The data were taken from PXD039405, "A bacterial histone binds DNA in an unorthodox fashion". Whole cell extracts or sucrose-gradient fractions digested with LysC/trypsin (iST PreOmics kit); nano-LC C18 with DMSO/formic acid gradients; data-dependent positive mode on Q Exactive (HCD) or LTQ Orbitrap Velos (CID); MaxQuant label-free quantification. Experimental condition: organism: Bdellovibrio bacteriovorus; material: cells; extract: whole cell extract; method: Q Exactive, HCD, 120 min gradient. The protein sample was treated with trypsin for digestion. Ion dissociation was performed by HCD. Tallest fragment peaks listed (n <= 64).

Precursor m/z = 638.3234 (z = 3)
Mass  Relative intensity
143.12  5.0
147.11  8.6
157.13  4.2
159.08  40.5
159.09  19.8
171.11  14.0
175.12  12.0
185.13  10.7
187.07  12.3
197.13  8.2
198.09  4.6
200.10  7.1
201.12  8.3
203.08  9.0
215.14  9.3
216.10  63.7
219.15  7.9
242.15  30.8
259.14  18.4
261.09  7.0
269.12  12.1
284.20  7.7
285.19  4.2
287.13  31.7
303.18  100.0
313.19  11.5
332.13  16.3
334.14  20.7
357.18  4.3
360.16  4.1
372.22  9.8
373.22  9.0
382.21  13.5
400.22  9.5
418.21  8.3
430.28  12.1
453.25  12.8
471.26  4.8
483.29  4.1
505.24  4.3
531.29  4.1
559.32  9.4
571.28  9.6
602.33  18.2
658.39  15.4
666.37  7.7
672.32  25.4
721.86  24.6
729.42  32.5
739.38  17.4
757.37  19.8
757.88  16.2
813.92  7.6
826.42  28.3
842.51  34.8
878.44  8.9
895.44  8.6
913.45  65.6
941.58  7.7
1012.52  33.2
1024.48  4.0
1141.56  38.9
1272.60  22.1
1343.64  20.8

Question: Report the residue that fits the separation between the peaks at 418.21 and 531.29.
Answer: Difference 113.08, in line with leucine or isoleucine (L/I) (residue mass 113.08).

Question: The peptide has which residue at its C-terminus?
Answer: That is arginine (R).

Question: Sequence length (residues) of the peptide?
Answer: 19 amino acid residues.

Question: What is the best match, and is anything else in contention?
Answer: SAGALAVAMEVSSHALDQR (prob. 99%)

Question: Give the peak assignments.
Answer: 143.12 is int. AV-CO | 157.13 is int. AL-CO | 159.08 is b2 | 171.11 is int. AV | 175.12 is y1 | 185.13 is int. AL | 198.09 is b3-H2O | 200.10 is int. AGA | 203.08 is int. AM | 216.10 is b3 | 242.15 is int. GAL | 259.14 is a4 | 261.09 is int. ME | 269.12 is b4-H2O | 284.20 is int. LAV | 287.13 is b4 | 303.18 is y2 | 313.19 is int. AGAL | 332.13 is int. AME | 357.18 is int. LDQ | 360.16 is int. MEV | 372.22 is a5 | 382.21 is b5-H2O | 400.22 is b5 | 418.21 is y3 | 453.25 is b6-H2O | 471.26 is b6 | 531.29 is y4 | 571.28 is y10^2 | 602.33 is y5 | 672.32 is y12^2 | 721.86 is y13^2 | 739.38 is y6 | 757.37 is y14^2 | 813.92 is y15^2 | 826.42 is y7 | 895.44 is y8-H2O | 913.45 is y8 | 1012.52 is y9 | 1141.56 is y10 | 1272.60 is y11 | 1343.64 is y12

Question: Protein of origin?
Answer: UDP-N-acetylmuramoyl-L-alanyl-D-glutamate--2,6-diaminopimelate ligase (murE, Q6MIF4, Bdellovibrio bacteriovorus), residues 170 to 188.